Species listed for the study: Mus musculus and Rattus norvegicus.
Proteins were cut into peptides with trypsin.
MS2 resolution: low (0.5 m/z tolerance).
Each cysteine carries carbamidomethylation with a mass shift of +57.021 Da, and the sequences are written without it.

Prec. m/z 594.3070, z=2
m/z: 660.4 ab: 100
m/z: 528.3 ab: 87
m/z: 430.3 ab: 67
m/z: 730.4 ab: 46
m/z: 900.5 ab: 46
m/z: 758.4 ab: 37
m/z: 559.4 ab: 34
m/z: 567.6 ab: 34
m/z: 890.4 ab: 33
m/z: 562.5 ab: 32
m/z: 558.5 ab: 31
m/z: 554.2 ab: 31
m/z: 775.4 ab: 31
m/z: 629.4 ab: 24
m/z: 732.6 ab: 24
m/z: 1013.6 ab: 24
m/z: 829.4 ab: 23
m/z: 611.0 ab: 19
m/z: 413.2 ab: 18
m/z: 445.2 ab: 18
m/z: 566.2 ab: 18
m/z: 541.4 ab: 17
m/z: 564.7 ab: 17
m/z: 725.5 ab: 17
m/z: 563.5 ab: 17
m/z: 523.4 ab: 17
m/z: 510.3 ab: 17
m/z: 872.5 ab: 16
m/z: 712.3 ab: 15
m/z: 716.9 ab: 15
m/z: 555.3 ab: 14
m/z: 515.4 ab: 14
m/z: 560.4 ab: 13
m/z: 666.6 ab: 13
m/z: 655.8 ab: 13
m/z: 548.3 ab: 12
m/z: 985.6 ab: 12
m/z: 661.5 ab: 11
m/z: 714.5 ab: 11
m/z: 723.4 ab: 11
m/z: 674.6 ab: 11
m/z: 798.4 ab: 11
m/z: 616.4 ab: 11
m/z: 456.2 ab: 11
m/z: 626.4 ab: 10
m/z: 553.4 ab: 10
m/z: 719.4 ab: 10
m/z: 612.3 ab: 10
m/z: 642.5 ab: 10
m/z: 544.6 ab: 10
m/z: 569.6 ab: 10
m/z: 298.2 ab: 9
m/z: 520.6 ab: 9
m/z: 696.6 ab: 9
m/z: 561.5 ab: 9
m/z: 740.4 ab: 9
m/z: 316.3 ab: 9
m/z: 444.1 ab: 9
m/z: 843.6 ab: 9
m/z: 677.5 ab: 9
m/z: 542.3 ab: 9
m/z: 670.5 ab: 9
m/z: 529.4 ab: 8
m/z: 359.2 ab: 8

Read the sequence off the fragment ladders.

From precursor m/z 594.3070 and charge 2+, the neutral mass comes to 1186.599 Da.

y series, read from the C-terminus, beginning at water plus a proton (19.018):
y? 359.2: +340.2 = a gap (residues unknown)
y? 430.3: +71.1 = A
y? 559.4: +129.1 = E
y? 660.4: +101.0 = T
y? 775.4: +115.0 = D
y? 890.4: +115.0 = D
Subtract the last y ion from the whole peptide (MH+): 297.2 = a mass that would fit C(+57.02) + H

With a proton (1.007) as the starting point, the b ladder from the N-terminus reads:
b2 298.2: +297.2 = a mass that would fit C(+57.02) + H
b3 413.2: +115.0 = D
b4 528.3: +115.1 = D
b5 629.4: +101.1 = T
b6 758.4: +129.0 = E
b7 829.4: +71.0 = A
b8 900.5: +71.1 = A
b9 1013.6: +113.1 = L/I
Remaining mass between the last b ion and MH+ - H2O: 156.0 = R

Sequence with mass gaps: [gap 297.2]DDTEAALR. I and L are not distinguished.

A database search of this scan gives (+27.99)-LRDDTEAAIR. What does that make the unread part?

- (+27.99)-LR: calculated 297.180, observed 297.2
Total: 1186.594 Da calculated, 1186.599 Da from the precursor.

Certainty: highly likely, 85%
Explained peaks: 660.4 (y(6)+) | 528.3 (b(4)+) | 430.3 (y(4)+) | 900.5 (b(8)+) | 758.4 (b(6)+) | 559.4 (y(5)+) | 890.4 (y(8)+) | 775.4 (y(7)+) | 629.4 (b(5)+) | 1013.6 (b(9)+) | 829.4 (b(7)+) | 413.2 (b(3)+) | 541.4 (y(5)-H2O+) | 510.3 (b(4)-H2O+) | 872.5 (y(8)-H2O+ or a(8)+) | 560.4 (y(5)+ iso1) | 661.5 (y(6)+ iso1) | 612.3 (b(5)-NH3+) | 298.2 (b(2)+) | 740.4 (b(6)-H2O+) | 529.4 (b(4)+ iso1) | 359.2 (y(3)+)